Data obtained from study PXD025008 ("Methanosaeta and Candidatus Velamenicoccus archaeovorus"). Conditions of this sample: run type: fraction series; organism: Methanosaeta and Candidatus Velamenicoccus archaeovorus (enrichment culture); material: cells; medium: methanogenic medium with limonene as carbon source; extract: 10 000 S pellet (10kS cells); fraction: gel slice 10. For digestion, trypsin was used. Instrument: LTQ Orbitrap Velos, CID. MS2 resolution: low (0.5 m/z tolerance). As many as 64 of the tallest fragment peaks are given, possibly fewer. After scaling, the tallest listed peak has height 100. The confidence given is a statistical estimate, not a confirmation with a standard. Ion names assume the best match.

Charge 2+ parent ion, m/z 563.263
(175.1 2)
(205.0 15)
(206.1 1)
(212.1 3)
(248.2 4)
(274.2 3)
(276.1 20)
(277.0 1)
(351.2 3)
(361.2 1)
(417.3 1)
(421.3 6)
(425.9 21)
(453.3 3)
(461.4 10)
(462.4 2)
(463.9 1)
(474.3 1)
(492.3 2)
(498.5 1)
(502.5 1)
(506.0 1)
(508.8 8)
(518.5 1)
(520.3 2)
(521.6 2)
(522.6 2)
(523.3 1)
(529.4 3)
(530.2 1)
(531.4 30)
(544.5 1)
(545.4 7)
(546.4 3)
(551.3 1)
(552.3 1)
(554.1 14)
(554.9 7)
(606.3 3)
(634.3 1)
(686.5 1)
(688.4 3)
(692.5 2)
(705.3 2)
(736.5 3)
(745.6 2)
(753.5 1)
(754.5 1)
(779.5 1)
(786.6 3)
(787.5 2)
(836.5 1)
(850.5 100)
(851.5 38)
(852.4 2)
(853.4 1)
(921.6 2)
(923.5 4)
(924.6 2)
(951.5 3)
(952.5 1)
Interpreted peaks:
175.1  y1
274.2  y2
421.3  y3
492.3  y4
606.3  y5
850.5  y7
425.9  y7(2+)
921.6  y8
461.4  y8(2+)
205.0  b2
276.1  b3
705.3  b7
951.5  b9
736.5  y6-NH3
688.4  b7-NH3
248.2  a3
923.5  a9
554.1  p-H2O(2+)
851.5  y7+i
952.5  b9+i
Best hit: M[+15.9949]GAPM[+15.9949]NAFVR (confidence 99%)
Chemical formula: C47H76N14O14S2
Calculated monoisotopic mass: 1124.5107 Da
Matched intensity: 69%
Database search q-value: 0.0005
Residues the ladder does not order: M1-G2, P4-M5